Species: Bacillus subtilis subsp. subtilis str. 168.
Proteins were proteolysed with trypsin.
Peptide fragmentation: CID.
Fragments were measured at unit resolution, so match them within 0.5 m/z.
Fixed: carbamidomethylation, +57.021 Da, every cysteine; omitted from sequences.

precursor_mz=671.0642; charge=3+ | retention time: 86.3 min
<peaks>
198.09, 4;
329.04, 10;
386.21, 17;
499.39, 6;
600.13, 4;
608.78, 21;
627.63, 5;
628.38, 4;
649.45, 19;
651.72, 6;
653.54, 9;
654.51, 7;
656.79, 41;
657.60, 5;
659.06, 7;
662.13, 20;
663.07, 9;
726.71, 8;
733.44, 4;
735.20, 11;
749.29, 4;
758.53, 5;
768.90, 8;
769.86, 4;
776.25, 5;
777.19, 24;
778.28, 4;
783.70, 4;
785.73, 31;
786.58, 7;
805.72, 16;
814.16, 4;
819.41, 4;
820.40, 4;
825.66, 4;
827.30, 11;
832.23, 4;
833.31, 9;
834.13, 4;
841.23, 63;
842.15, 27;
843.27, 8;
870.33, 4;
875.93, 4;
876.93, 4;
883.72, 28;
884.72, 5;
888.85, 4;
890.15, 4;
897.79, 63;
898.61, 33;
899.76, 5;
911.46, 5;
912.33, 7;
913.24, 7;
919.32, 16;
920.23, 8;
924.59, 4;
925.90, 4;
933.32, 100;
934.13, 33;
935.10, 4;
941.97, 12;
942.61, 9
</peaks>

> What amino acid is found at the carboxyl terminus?
Residue: lysine (K).

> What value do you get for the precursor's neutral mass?
2010.171 Da, i.e. (m/z − 1.00728) × 3.

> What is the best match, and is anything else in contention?
- [Carbamyl]-TALITGGGRGIGRATALALAK (prob. 85%)
- anything else (prob. 15%)

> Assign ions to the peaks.
* 198.09 = b2-H2O
* 329.04 = b3
* 649.45 = y13(2+)
* 735.20 = y16(2+)
* 758.53 = y8
* 785.73 = y17(2+)
* 805.72 = b17(2+)
* 841.23 = b18(2+)
* 870.33 = b9
* 897.79 = b19(2+)
* 933.32 = b20(2+)

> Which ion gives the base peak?
Ion b20(2+) is the peak at m/z 933.32: the first 20 residues (TALITGGGRGIGRATALALA), charge 2+.

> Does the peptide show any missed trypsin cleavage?
2, C-terminal to R9 and R13.